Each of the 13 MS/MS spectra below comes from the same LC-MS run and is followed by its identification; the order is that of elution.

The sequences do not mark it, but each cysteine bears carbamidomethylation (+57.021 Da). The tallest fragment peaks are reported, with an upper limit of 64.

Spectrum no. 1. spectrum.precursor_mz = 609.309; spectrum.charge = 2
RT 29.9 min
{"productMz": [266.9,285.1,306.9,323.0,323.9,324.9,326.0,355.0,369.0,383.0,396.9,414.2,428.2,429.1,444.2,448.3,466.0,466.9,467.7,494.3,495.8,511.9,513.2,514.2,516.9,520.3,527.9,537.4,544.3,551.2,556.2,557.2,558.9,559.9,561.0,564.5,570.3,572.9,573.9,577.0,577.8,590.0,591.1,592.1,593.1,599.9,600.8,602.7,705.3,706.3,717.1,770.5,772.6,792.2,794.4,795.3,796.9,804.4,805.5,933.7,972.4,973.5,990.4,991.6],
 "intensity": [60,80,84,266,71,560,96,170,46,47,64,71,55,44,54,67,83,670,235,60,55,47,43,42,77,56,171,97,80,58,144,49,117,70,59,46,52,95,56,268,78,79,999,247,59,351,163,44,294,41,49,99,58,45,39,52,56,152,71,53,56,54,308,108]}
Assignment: VQGEVGSLSDAR
P(correct): 0.99
Monoisotopic mass: 1216.6048 Da
Assignments: b3 285.1; y6^2+ 324.9; b4 414.2; y4 448.3; y10^2+ 495.8; b5 513.2; y5-NH3 544.3; b6 570.3; precursor-H2O^2+ 599.9; y7 705.3; y7 13C 706.3; y8 804.4; y8 13C 805.5; y10 990.4; y10 13C 991.6

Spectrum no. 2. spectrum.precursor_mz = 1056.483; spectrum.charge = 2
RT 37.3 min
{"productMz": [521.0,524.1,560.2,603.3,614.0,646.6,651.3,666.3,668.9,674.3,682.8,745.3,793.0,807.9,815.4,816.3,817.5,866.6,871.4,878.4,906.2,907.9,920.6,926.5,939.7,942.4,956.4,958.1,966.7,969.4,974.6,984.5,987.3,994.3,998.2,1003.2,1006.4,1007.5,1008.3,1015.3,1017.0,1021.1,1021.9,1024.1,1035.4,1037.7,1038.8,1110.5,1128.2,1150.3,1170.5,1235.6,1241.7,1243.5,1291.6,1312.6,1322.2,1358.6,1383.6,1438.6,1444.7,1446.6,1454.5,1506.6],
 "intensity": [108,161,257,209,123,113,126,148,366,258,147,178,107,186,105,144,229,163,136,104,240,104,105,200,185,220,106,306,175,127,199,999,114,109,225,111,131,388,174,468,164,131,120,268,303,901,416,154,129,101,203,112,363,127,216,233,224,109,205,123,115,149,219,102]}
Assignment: VEDGEGAAAAADAPAAAAGGEGQR
P(correct): 0.90
Monoisotopic mass: 2110.9516 Da
Assignments: y6 603.3; y7 674.3; y8 745.3; y9 816.3; b10 871.4; b11 942.4; y11 984.5; b13-H2O 1110.5; y13 1170.5; y14 1241.7; y15 1312.6; y16 1383.6; b17 1438.6

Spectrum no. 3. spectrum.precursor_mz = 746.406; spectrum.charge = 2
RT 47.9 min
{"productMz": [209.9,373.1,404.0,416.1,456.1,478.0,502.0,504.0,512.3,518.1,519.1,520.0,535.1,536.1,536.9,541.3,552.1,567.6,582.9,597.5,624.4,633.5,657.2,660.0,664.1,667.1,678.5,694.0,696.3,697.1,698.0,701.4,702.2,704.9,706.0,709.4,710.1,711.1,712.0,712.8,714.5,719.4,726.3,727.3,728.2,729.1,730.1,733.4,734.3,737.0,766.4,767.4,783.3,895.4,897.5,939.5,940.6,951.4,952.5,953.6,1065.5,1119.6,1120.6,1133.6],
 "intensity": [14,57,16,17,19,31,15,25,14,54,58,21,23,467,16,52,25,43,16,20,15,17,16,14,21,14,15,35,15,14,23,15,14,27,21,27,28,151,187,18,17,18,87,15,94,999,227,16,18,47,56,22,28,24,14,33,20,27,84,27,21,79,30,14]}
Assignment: LLAELGEGPAPAPEK
P(correct): 0.90
Monoisotopic mass: 1490.7981 Da
Assignments: y3 373.1; y5 541.3; y7 709.4; b7 726.3; b7 13C 727.3; y8 766.4; y8 13C 767.4; b8 783.3; y9 895.4; b10 951.4; y10 952.5; y10 13C 953.6; y11 1065.5; b12 1119.6; b12 13C 1120.6

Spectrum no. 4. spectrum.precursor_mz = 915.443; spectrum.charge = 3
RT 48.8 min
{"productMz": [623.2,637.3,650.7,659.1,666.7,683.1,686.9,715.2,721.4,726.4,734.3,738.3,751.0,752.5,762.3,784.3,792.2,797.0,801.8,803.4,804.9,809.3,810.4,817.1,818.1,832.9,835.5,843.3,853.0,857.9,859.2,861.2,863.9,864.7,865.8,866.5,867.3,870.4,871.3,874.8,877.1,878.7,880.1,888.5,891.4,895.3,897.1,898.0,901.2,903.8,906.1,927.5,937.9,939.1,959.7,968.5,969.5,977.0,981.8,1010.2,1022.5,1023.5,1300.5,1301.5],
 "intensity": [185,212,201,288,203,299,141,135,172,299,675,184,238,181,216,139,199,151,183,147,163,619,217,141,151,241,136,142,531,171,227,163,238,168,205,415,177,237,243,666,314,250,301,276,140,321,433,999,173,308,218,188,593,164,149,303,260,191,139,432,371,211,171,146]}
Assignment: ALAAQEAAGSGPPTQGTTINVADSSGNMK
P(correct): 0.90
Monoisotopic mass: 2743.3083 Da
Assignments: y6 623.2; b7-H2O 637.3; b8 726.4; y7 738.3; y8 809.3; y8 13C 810.4; b19-H2O^2+ 853.0; y17^2+ 861.2; b10 870.4; y9-NH3 891.4; b11 927.5; y19^2+ 937.9; b21^2+ 968.5; y20^2+ 981.8; y21^2+ 1010.2; y10 1022.5; y10 13C 1023.5

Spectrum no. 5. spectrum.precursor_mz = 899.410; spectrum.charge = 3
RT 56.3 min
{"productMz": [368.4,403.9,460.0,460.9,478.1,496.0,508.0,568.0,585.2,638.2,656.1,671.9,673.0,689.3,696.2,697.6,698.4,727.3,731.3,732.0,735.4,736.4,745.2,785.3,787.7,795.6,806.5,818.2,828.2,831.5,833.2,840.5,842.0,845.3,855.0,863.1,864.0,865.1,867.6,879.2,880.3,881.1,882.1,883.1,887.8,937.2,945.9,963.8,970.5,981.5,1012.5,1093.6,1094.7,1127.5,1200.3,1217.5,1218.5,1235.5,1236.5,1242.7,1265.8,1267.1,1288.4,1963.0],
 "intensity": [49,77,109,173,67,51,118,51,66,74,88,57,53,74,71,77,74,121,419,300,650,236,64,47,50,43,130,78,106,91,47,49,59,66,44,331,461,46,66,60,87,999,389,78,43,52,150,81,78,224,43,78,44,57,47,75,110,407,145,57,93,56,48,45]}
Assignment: NVAIDDDEYSLPQDDEAAPPPPAEK
P(correct): 0.90
Monoisotopic mass: 2695.2137 Da
Assignments: y7^2+ 368.4; y8^2+ 403.9; y6 638.2; y14^2+ or b13^2+ 731.3; y7 735.4; y7 13C 736.4; y8 806.5; y16^2+ 831.5; b17^2+ 945.9; b18^2+ 981.5; b11-H2O 1217.5; b11-NH3 or y12-H2O 1218.5; b11 1235.5

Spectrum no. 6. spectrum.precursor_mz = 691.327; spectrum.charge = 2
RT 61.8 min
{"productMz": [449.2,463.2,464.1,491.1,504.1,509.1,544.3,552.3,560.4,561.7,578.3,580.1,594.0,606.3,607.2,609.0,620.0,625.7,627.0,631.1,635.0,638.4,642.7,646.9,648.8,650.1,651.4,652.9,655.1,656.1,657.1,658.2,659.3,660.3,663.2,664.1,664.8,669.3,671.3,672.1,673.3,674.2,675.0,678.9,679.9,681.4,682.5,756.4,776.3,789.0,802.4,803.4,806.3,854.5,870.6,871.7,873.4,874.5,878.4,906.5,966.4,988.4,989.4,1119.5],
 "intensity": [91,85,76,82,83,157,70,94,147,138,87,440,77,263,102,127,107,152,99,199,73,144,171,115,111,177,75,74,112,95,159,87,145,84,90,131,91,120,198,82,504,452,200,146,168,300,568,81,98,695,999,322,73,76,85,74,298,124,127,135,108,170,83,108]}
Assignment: FDMDAPVGPFGTK
P(correct): 0.90
Monoisotopic mass: 1380.6384 Da
Assignments: b4-H2O 491.1; b4 509.1; y11^2+ 560.4; b5 580.1; y6 606.3; y6 13C 607.2; precursor-H2O^2+ 682.5; b7 776.3; y8 802.4; y8 13C 803.4; y9 873.4; y9 13C 874.5; y10 988.4; y10 13C 989.4; y11 1119.5

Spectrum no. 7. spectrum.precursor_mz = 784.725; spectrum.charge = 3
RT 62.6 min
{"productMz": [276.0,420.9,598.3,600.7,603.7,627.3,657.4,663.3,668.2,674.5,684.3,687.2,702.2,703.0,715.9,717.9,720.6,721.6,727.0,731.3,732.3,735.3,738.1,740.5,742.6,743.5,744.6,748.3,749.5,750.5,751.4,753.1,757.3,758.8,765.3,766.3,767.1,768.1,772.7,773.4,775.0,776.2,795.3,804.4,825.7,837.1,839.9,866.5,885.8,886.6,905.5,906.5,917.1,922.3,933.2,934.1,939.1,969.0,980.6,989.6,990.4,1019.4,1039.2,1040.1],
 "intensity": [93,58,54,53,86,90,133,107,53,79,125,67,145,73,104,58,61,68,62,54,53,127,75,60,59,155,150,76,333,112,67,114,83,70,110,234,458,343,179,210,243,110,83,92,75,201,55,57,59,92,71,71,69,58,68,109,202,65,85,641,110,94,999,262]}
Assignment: FQVTGFSVGGHVVDGYGAGIEGAK
P(correct): 0.90
Monoisotopic mass: 2351.1546 Da
Assignments: b2 276.0; y7-H2O 627.3; b6-NH3 663.3; y8 702.2; y8 13C 703.0; b7-H2O 749.5; b7-H2O 13C 750.5; b7 767.1; y18^2+ 837.1; b8 866.5; b9-NH3 906.5; y20^2+ 939.1; b10 980.6; y21^2+ 989.6; y11-H2O 1019.4; y22^2+ 1039.2

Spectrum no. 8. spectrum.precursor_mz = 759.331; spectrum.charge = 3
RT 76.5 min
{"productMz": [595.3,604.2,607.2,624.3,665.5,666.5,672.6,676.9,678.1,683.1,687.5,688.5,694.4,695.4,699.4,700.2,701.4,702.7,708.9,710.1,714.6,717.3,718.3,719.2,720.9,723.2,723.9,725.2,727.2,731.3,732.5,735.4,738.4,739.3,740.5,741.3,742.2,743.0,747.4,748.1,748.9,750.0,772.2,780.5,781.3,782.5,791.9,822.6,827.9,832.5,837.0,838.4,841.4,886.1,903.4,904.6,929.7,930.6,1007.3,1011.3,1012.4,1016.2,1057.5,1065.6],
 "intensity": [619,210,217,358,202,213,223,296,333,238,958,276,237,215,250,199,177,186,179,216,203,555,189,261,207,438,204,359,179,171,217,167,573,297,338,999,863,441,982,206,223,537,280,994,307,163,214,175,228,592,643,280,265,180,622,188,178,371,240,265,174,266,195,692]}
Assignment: SADGSWLWCTTDDSVYDAVK
P(correct): 0.90
Monoisotopic mass: 2274.9739 Da
Assignments: y5 595.3; b6 604.2; y11^2+ 607.2; y12^2+ 687.5; y6 694.4; b7 717.3; b7 13C 718.3; y13^2+ 780.5; b14^2+ 791.9; y14^2+ 837.0; b15^2+ 841.4; b8 903.4; b8 13C 904.6; y9 1011.3; y9 13C 1012.4; b18^2+ 1016.2; b19^2+ 1065.6

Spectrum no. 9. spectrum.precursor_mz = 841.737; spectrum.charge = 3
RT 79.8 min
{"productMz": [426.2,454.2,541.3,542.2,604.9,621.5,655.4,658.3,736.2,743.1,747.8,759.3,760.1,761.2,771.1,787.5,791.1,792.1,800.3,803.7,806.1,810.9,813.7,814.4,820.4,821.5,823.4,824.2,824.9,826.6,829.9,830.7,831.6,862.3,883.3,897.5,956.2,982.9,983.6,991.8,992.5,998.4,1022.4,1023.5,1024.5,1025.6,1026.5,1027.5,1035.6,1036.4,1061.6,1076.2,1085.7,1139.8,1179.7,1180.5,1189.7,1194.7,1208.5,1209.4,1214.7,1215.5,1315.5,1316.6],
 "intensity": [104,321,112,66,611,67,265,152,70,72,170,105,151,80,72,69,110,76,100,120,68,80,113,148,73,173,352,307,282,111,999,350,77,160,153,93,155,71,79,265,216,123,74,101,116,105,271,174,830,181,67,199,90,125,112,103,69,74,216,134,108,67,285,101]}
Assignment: AGILVSPMQSTETPLDFDDMEVK
P(correct): 0.90
Monoisotopic mass: 2522.1920 Da
Assignments: a5 426.2; b5 454.2; b6 541.3; y10^2+ 604.9; y11^2+ 655.4; b13^2+ 658.3; y6 736.2; y14^2+ 813.7; y7 883.3; b9 897.5; y17-H2O^2+ 982.9; y17^2+ 991.8; y8 998.4; y18-H2O^2+ 1026.5; y18^2+ 1035.6; b21^2+ 1139.8; y10 1208.5; y10 13C 1209.4; b12 1214.7; b12 13C 1215.5; b13 1315.5; b13 13C 1316.6

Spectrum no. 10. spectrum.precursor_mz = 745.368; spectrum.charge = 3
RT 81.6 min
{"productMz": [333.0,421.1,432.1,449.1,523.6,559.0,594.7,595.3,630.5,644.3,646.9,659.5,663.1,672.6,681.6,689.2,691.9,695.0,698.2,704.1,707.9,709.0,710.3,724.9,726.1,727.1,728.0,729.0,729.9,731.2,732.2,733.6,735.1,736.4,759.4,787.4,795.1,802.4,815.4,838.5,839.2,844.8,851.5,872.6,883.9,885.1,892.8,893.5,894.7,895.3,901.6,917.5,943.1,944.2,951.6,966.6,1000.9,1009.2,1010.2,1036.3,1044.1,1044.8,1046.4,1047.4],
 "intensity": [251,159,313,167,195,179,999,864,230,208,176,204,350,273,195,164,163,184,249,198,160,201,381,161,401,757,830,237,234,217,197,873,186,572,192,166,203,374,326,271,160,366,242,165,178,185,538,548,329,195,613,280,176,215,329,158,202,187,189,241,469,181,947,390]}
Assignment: VEAM(ox)IEDLEPFEGQALLDAK
P(correct): 0.90
Monoisotopic mass: 2233.0824 Da
Assignments: y3 333.0; y11^2+ 594.7; y6 630.5; y12^2+ 659.5; b6 689.2; b12^2+ 710.3; y8 815.4; b8 917.5; b17^2+ 951.6; b18^2+ 1009.2; b9 1046.4; b9 13C 1047.4

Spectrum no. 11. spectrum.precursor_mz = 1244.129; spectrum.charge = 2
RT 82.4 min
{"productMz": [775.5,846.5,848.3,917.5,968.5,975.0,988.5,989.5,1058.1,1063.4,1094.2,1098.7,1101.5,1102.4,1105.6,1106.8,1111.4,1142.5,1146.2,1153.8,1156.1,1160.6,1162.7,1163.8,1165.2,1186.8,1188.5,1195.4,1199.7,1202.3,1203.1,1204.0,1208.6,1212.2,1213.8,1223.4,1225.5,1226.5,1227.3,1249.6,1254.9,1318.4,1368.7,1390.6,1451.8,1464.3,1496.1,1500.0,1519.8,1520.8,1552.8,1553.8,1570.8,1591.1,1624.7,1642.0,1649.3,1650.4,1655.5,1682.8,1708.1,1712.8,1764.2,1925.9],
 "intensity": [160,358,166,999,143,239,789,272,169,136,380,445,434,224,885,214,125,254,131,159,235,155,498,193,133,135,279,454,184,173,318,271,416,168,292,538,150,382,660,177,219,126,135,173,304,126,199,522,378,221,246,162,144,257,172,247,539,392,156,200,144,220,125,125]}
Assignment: ALYGGTGNYASALFLAAANANSLEK
P(correct): 0.90
Monoisotopic mass: 2486.2442 Da
Assignments: y7 775.5; y8 846.5; y9 917.5; b10 968.5; y10 988.5; y10 13C 989.5; y11 1101.5; y11 13C 1102.4; y24^2+ 1208.6; b14-H2O 1368.7; y15 1519.8; y15 13C 1520.8; b16-H2O 1552.8; b16 1570.8; b17 1642.0; b18 1712.8

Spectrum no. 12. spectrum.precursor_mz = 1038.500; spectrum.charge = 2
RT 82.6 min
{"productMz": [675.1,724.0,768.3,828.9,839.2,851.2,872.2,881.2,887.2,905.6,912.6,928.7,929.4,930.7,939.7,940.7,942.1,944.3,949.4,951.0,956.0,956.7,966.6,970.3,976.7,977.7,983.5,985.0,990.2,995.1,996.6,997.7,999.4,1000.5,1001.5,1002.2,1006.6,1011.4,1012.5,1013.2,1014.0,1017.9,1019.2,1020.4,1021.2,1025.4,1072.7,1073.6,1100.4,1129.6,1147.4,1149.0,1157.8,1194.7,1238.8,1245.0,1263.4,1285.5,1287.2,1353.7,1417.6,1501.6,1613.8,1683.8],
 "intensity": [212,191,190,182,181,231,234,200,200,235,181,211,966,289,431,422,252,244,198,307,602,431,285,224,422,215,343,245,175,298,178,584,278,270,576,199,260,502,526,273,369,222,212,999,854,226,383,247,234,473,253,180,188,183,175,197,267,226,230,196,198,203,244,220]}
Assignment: DLM(ox)AASWNELPGSLVEEAK
P(correct): 0.90
Monoisotopic mass: 2074.9881 Da
Assignments: y16^2+ 851.2; b8-H2O 887.2; b8 905.6; y9-NH3 912.6; y9 929.4; b10-H2O 1129.6; b10 1147.4; y12 1285.5; b14 1501.6; y16-NH3 1683.8

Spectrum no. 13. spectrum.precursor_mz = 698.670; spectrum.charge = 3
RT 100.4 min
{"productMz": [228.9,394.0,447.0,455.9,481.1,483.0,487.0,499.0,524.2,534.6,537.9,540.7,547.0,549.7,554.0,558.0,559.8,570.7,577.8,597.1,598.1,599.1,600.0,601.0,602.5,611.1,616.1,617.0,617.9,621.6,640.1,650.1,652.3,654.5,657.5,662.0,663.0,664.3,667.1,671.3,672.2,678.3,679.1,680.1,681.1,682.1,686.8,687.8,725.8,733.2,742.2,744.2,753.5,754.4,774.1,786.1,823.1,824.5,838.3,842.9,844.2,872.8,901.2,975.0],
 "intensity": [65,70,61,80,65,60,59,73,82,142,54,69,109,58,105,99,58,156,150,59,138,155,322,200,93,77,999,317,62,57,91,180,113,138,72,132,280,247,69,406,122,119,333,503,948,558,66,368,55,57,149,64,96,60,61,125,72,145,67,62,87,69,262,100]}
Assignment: NPGSDIAAEAAAAMAAASMVFK
P(correct): 0.90
Monoisotopic mass: 2092.9922 Da
Assignments: y4 524.2; b13^2+ 570.7; y6-H2O 664.3; b15^2+ 671.3; y7 753.5; y7 13C 754.4; b18^2+ 786.1; y8 824.5; b9-NH3 838.3; b20^2+ 901.2

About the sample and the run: Only two runs are present: one labelled as a control and one labelled 'PDSSalt', probably a salt treatment or a different sample type. Proteolytic enzyme: trypsin. The peptide ions were fragmented by CID. The fragment scans are low resolution (about ±0.5 m/z).